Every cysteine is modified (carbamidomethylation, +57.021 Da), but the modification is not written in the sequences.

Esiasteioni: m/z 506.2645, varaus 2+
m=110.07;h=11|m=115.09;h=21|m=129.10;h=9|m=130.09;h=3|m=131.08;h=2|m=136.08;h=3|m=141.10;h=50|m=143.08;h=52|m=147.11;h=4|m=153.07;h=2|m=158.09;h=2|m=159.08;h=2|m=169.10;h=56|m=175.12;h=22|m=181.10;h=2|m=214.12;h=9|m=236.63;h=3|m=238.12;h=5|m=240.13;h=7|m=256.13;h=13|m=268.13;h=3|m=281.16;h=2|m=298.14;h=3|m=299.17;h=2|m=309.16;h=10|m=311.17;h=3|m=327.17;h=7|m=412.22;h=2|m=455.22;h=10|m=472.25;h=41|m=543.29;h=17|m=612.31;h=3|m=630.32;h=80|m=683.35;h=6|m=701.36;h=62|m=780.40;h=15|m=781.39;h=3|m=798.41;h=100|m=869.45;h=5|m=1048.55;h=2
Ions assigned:
175.12  y1
472.25  y4
543.29  y5
630.32  y6
701.36  y7
798.41  y8
869.45  y9
143.08  b2
214.12  b3
311.17  b4
158.09  y1-NH3
455.22  y4-NH3
612.31  y6-H2O
683.35  y7-H2O
780.40  y8-H2O
781.39  y8-NH3
115.09  a2
131.08  int(AS-CO)
141.10  int(AP-CO)
159.08  int(AS)
169.10  int(AP)
238.12  int(PAS-H2O)
240.13  int(AAP)
256.13  int(PAS)
298.14  int(PAE)
327.17  int(APAS)
First choice: AAAPASAPAER
How sure: confident
Formula: C42H70N14O15 | Calculated monoisotopic mass: 1010.5145 Da | Error: -0.1 ppm | Share of listed intensity explained: 91% | Cleavages seen: 7 of 10 | Neutral mass: 1010.514 Da

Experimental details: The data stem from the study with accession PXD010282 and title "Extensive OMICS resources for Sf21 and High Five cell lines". The study's record names Spodoptera frugiperda and Trichoplusia ni. Experimental condition: strain: Sf21; material: cells; extract: tryptic peptides, high pH reversed-phase prefractionated; method: MaxQuant Andromeda peak list, HCD FTMS. The proteins had been digested by trypsin. Multiply charged fragments may be listed at their singly charged m/z, since the data were charge-deconvoluted.